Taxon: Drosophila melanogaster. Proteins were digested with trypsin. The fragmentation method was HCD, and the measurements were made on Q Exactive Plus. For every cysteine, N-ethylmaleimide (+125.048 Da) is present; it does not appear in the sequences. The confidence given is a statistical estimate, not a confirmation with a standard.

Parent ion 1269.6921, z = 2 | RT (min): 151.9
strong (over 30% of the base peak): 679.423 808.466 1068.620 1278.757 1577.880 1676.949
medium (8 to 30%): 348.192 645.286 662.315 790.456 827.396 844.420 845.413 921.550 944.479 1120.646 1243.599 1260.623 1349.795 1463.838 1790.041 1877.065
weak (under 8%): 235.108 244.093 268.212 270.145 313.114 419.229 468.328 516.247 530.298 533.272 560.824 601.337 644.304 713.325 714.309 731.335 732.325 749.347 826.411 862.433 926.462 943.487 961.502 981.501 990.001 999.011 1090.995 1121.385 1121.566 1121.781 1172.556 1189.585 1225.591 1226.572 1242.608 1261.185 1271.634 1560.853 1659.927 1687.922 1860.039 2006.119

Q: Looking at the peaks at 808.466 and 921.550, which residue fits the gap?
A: The spacing of 113.084 matches leucine or isoleucine (L/I), whose residue mass is 113.084.

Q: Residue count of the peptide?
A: Number of residues: 23.

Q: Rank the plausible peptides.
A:
- SFLANESIVNNAPIFIEPNSLLK(+8.01) | 0.99

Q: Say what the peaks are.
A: y2 268.212, y4 468.328, y6 679.423, y7 808.466, y8 921.550, y9 1068.620, y11 1278.757, y12 1349.795, y13 1463.838, y14 1577.880, y15 1676.949, y16 1790.041, y17 1877.065, y18 2006.119, b2 235.108, b3 348.192, b4 419.229, b5 533.272, b6 662.315, b7 749.347, b8 862.433, b9 961.502, b11 1189.585, b12 1260.623, y7-H2O 790.456, y14-NH3 1560.853, y15-NH3 1659.927, y17-NH3 1860.039, b5-NH3 516.247, b6-H2O 644.304, b6-NH3 645.286, b7-H2O 731.335, b7-NH3 732.325, b8-H2O 844.420, b8-NH3 845.413, b9-H2O 943.487, b9-NH3 944.479, b11-NH3 1172.556, b12-H2O 1242.608, b12-NH3 1243.599, precursor-NH3(2+) 1261.185, int. NE 244.093

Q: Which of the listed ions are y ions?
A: y2, y4, y6, y7, y8, y9, y11, y12, y13, y14, y15, y16, y17 and y18.

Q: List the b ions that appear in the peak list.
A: b2, b3, b4, b5, b6, b7, b8, b9, b11 and b12.

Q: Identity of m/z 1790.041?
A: The ion observed at m/z 1790.041 is y16. It represents the last 16 residues (IVNNAPIFIEPNSLLK), charge 1+.